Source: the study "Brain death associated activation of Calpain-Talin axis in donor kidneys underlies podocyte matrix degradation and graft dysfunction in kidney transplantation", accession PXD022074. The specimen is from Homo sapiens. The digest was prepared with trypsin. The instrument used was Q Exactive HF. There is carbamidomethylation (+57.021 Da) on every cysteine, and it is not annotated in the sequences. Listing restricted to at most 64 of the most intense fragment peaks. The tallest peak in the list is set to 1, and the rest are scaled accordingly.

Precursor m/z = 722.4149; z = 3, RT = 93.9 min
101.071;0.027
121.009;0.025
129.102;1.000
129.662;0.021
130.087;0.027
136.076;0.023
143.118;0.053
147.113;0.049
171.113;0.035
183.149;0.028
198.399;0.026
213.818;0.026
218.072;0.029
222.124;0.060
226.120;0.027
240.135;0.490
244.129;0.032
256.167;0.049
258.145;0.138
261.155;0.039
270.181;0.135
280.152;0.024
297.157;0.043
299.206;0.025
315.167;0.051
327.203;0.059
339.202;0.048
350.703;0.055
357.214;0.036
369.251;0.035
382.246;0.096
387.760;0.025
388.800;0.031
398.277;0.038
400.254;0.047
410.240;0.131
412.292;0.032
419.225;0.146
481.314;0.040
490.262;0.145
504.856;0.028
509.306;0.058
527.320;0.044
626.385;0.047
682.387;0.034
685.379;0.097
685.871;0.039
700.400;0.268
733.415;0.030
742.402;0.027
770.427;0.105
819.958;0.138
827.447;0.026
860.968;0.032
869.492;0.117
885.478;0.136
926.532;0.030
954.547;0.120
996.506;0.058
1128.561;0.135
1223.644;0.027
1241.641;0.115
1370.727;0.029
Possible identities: {"EKGIVVGIKLDQGGAPLAGTNK": "99%"}
Error: +0.6 ppm; Matched intensity: 85%; Species: Homo sapiens; Order not fixed by the main ion series: E1-K2, G7-I8, D11-Q12, G13-A15, P16-L17, G19-T20
What each peak is:
  101.071 immonium Q
  129.102 y1-H2O
  130.087 y1-NH3
  143.118 internal GI-CO
  147.113 y1
  171.113 internal GI
  226.120 internal GAP
  240.135 b2-H2O
  244.129 y2-NH3
  256.167 internal VVG
  258.145 b2
  261.155 y2
  270.181 internal GIV
  297.157 b3-H2O
  299.206 internal KGI
  315.167 b3
  339.202 internal GAPL
  350.703 y7++
  357.214 internal KLD
  369.251 internal GIVV
  398.277 internal KGIV
  410.240 b4-H2O
  412.292 internal GIKL
  419.225 y4
  490.262 y5
  509.306 b5-H2O
  527.320 b5
  626.385 b6
  682.387 y7-H2O
  685.379 y14++
  700.400 y7
  733.415 b15++
  770.427 y16++
  819.958 y17++
  869.492 y18++
  885.478 y10
  954.547 y20++
  996.506 y11-NH3
  1128.561 y12
  1223.644 y13-H2O
  1241.641 y13